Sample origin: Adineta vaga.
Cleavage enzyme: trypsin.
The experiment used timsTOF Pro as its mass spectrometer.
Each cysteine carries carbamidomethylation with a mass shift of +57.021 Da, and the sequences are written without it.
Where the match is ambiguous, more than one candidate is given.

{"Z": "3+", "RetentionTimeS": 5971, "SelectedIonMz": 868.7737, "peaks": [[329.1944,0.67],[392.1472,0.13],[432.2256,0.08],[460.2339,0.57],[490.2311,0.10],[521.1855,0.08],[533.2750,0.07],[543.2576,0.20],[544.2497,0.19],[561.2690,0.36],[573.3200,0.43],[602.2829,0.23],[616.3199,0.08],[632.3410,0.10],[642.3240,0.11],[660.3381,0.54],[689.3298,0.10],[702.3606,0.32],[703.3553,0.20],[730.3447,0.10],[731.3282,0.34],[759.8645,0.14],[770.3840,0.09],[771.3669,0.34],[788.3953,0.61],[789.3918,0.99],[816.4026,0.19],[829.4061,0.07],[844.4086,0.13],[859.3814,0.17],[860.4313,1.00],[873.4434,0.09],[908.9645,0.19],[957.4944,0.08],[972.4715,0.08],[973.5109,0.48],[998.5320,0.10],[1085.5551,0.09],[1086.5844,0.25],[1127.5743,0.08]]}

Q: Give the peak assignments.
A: y3 (329.19), y4 (460.23), y5 (573.32), y6 (702.36), y7 (789.39), y8 (860.43), y9 (973.51), y16 2+ (908.96), b4 (490.23), b5 (561.27), b6 (660.34), b8 (788.40), b10 (998.53), b11 (1127.57), b5-H2O (543.26), b6-H2O (642.32), b8-H2O (770.38), b8-NH3 (771.37), a5 (533.28), a6 (632.34), internal EFD (392.15), internal VFNA (432.23), internal EFDE (521.19), internal PIEFD (602.28), internal PIEFDE (731.33)

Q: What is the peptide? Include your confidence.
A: EVFNAVGAPIEFDELLASELMPGR [99%]

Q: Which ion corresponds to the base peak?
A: At m/z 860.4313: y8, corresponding to the last 8 residues (ASELMPGR), charge 1+.

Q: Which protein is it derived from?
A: Isocitrate dehydrogenase [NAD] subunit, mitochondrial (EDS130_LOCUS2880, A0A813Q5T1, Adineta ricciae), residues 64 to 87; it is shared, with other genes numbering 2.